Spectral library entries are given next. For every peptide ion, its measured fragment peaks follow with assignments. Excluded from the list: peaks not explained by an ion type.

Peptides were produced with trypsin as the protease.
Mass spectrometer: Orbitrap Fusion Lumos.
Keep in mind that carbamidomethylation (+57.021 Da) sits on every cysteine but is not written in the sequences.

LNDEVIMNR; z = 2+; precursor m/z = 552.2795
112.087	3	imm(R-NH3)
157.108	2	y1-H2O
158.092	11	y1-NH3
175.119	100	y1
200.141	2	a2
211.107	5	b2-NH3
228.134	8	b2
289.161	3	y2
326.135	3	b3-NH3
343.161	4	b3
344.147	2	internal-DEV
359.119	3	internal-NDE
403.179	2	y3-NH3
420.202	14	y3
455.173	4	b4-NH3
472.202	2	b4
533.286	25	y4
632.352	24	y5
743.389	2	y6-H2O
761.398	16	y6
876.424	35	y7
973.439	2	y8-NH3
990.461	16	y8
Confidence: high

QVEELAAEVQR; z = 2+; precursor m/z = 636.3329
101.071	4	a1
102.055	14	imm(E)
175.119	13	y1
200.139	41	a2
210.124	18	b2-H2O
211.108	13	b2-NH3
228.134	14	b2
241.081	11	internal-EE-H2O
259.092	26	internal-EE
286.150	6	y2-NH3
303.177	6	y2
339.166	9	b3-H2O
340.150	16	b3-NH3
357.178	5	b3
402.245	18	y3
468.208	12	b4-H2O
469.191	18	b4-NH3
531.288	18	y4
581.294	5	b5-H2O
582.279	4	b5-NH3
602.325	50	y5
673.362	87	y6
786.447	54	y7
915.489	44	y8
1044.530	100	y9
1143.608	9	y10
Confidence: high

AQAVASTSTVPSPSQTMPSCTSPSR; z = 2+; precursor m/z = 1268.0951
171.112	2	internal-AV
183.076	2	b2-NH3
200.103	11	b2
242.150	2	internal-AVA
254.113	2	b3-NH3
271.140	18	b3
282.144	2	internal-PSP
299.171	3	internal-QAV
342.174	6	y3-NH3
342.215	3	a4
353.180	4	b4-NH3
359.202	4	y3
370.208	10	b4
429.211	1	y4-NH3
446.238	3	y4
510.267	2	b6-H2O
511.250	5	b6-NH3
528.276	2	b6
529.270	2	y5-H2O
547.279	3	y5
611.312	5	b7-H2O
629.323	4	b7
799.393	3	b9-H2O
874.377	3	y8-NH3
891.395	26	y8
1022.443	5	y9
1123.483	6	y10
1435.627	6	y13
1522.657	3	y14
1601.686	3	y15-H2O
1619.710	100	y15
1718.775	2	y16
1819.809	3	y17
Confidence: high

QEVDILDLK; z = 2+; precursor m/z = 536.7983
101.070	7	a1
129.102	33	y1-H2O
130.086	18	y1-NH3
147.113	50	y1
187.107	4	internal-VD-CO
201.123	17	internal-EV-CO
215.103	17	internal-VD
229.117	15	internal-EV
230.113	30	a2
240.097	22	b2-H2O
241.080	19	b2-NH3
242.187	8	y2-H2O
258.108	18	b2
260.196	100	y2
328.186	6	internal-VDI
339.165	7	b3-H2O
340.148	12	b3-NH3
342.199	18	internal-DIL
375.223	42	y3
454.193	28	b4-H2O
455.177	27	b4-NH3
457.229	20	internal-EVDI
488.308	51	y4
567.277	20	b5-H2O
601.391	45	y5
680.365	9	b6-H2O
716.418	89	y6
795.387	78	b7-H2O
815.484	53	y7
944.526	10	y8
Confidence: high